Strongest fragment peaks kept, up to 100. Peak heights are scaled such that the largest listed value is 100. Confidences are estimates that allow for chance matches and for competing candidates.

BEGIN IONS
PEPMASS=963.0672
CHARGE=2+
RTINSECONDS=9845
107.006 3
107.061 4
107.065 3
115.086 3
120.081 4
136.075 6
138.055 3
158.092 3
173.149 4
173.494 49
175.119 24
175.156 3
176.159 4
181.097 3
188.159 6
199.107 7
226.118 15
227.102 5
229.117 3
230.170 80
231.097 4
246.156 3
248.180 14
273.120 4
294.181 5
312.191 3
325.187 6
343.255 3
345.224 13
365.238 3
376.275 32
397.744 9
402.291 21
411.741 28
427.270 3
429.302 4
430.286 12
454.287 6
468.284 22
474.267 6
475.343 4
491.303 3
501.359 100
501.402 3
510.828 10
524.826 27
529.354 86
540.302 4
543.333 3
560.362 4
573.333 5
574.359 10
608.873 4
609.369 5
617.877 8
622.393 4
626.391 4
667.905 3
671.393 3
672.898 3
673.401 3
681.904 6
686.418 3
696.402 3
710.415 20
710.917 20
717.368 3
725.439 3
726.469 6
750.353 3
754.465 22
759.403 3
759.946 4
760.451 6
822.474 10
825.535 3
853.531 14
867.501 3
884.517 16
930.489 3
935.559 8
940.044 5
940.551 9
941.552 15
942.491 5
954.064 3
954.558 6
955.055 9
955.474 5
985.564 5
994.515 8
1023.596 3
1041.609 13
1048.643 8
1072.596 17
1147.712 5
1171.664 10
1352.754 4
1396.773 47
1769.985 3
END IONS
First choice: (+229.16)-K(+72.02)VPQVSTPTLVEVAR, medium
Ions assigned:
  501.359 a(2)
  529.354 b(2)
  230.170 intact tag
  1396.773 y(13)
  175.119 y(1)
  754.465 b(4)
  402.291 a(1)
  1072.596 y(10)
  884.517 y(8)
  226.118 internal-PQ
  853.531 b(5)
  345.224 y(3)
  1041.609 b(7)
  430.286 b(1)
  1171.664 y(11)
  955.055 precursor-NH3 2+ iso1
  199.107 internal-TP
  726.469 a(4)
  325.187 internal-VPQ
  954.558 precursor-NH3 2+
  474.267 y(4)
  985.564 y(9)
  573.333 y(5)
  294.181 internal-PTL-H2O
  540.302 internal-PTLVE
  181.097 internal-TP-H2O
  158.092 y(1)-NH3
  686.418 y(6)
  825.535 a(5)
  312.191 internal-PTL
  1023.596 b(7)-H2O
  246.156 y(2)
  954.064 precursor-H2O 2+
  229.117 internal-VE

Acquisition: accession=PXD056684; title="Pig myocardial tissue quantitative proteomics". This sample is of Sus scrofa domesticus origin. Experimental condition: strain: Large White; material: myocardial tissue. Digestion was done with trypsin. These are HCD spectra acquired on Orbitrap Fusion.